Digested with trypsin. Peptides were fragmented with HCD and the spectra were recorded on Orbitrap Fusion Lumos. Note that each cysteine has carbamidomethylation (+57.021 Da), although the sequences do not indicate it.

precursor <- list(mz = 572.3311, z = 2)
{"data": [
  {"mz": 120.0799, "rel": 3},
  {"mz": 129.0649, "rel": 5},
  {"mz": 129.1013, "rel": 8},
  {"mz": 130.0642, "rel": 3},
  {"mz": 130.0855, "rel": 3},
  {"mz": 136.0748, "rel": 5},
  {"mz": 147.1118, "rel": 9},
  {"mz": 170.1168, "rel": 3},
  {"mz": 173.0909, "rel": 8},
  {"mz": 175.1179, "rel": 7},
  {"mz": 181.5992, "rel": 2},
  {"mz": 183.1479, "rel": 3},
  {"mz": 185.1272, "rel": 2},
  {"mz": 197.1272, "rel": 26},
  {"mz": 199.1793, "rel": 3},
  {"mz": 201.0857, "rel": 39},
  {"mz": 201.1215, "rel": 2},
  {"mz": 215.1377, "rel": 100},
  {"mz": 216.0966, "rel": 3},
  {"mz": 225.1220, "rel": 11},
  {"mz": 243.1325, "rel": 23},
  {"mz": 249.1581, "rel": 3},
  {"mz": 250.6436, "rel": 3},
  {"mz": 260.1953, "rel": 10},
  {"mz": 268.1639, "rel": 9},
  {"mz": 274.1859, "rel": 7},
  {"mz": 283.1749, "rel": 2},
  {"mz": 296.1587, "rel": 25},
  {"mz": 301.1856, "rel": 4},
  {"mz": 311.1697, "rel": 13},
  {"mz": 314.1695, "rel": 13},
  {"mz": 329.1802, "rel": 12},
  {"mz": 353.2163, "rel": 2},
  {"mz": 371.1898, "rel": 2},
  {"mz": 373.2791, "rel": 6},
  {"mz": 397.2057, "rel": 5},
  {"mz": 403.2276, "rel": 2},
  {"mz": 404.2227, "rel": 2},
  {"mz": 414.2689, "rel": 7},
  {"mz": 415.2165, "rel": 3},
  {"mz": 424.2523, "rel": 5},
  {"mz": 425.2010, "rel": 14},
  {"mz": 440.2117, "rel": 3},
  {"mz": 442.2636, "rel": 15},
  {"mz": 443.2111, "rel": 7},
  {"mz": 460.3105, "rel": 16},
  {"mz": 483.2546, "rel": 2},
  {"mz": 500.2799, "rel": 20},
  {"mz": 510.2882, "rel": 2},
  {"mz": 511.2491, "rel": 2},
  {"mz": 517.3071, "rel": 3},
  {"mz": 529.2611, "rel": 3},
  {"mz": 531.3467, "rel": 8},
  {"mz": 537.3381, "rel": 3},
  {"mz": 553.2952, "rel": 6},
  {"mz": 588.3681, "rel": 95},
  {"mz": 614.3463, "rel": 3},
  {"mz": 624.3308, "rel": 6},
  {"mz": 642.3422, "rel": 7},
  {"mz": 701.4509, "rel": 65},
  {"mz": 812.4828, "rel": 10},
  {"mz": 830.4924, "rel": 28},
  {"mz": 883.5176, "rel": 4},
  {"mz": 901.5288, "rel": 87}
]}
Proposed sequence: Q(deam)IAEIGASLIK
Probability correct: 0.99
Mods: deamidation on Q1; Share of listed intensity explained: 78%; Cleavages seen: 9 of 10; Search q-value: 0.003; Measured neutral mass: 1142.648 Da
Fragment ions: {"int GA": 129.0649, "y1-18": 129.1013, "y1-17": 130.0855, "y1": 147.1118, "int AE-28": 173.0909, "int IA": 185.1272, "int AE": 201.0857, "int SL": 201.1215, "a2": 215.1377, "int GAS": 216.0966, "b2-18": 225.1220, "b2": 243.1325, "y2": 260.1953, "b3-18": 296.1587, "b3": 314.1695, "int IGAS": 329.1802, "int AEIG": 371.1898, "y3": 373.2791, "a4": 415.2165, "b4-18": 425.2010, "y9-18^2+": 442.2636, "b4": 443.2111, "y4": 460.3105, "y5": 531.3467, "y6": 588.3681, "y7": 701.4509, "y8-18": 812.4828, "y8": 830.4924, "y9-18": 883.5176, "y9": 901.5288}